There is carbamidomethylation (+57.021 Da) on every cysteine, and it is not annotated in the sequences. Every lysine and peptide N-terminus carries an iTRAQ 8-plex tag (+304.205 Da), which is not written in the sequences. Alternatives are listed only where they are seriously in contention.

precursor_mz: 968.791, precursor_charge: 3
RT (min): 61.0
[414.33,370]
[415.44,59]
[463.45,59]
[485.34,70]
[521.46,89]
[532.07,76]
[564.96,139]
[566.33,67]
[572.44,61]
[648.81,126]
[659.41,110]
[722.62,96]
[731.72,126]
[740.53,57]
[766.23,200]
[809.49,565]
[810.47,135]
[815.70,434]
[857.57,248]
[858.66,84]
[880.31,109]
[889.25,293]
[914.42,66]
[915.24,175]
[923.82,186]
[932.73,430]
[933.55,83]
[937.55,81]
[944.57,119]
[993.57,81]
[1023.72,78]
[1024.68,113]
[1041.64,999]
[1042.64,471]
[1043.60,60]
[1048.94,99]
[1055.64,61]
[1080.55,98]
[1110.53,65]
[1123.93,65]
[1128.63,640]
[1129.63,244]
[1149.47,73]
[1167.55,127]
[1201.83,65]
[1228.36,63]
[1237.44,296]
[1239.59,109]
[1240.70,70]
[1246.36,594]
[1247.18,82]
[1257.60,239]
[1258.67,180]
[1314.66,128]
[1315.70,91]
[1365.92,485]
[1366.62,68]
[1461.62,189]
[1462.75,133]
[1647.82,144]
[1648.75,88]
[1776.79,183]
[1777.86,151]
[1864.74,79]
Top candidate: DM(+15.99)NQPSSSFFSVESPSPTSSAPAAR
Certainty: 0.99
Formula: C116[13C]7H190N33[15N]O45S
Bond coverage: 16 of 24
Observed mass: 2903.351 Da
Explained peaks: y(4) 414.33; y(4) iso1 415.44; y(5) 485.34; y(11) 2+ 521.46; y(12) 2+ 564.96; y(6) 572.44; y(7) 659.41; y(15) 2+ 722.62; b(4) 809.49; b(4) iso1 810.47; b(12)-H2O 2+ 815.70; y(9) 857.57; y(9) iso1 858.66; b(13) 2+ 889.25; b(14) 2+ 932.73; y(10) 944.57; b(6) 993.57; y(11)-H2O 1023.72; b(16) 2+ 1024.68; y(11) 1041.64; y(11) iso1 1042.64; y(21) 2+ 1048.94; b(7) 1080.55; y(12)-H2O 1110.53; b(18) 2+ 1123.93; y(12) 1128.63; y(12) iso1 1129.63; b(8)-H2O 1149.47; b(8) 1167.55; b(20)-H2O 2+ 1201.83; b(21) 2+ 1246.36; y(13) 1257.60; y(13) iso1 1258.67; b(9) 1314.66; b(9) iso1 1315.70; b(24) 2+ 1365.92; b(10) 1461.62; b(10) iso1 1462.75; b(12) 1647.82; b(12) iso1 1648.75; b(13) 1776.79; b(13) iso1 1777.86

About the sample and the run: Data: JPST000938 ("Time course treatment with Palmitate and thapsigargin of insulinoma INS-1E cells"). Taxonomy: Rattus rattus. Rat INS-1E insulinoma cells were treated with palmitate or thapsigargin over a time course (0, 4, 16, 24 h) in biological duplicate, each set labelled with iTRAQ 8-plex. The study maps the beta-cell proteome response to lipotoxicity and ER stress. Sample details: material: INS-1E insulinoma cells; strain: INS-1E. The peptides result from digestion with trypsin. The measurements used LTQ Orbitrap Velos as the mass spectrometer and CID for fragmentation. Fragments were measured at unit resolution, so match them within 0.5 m/z.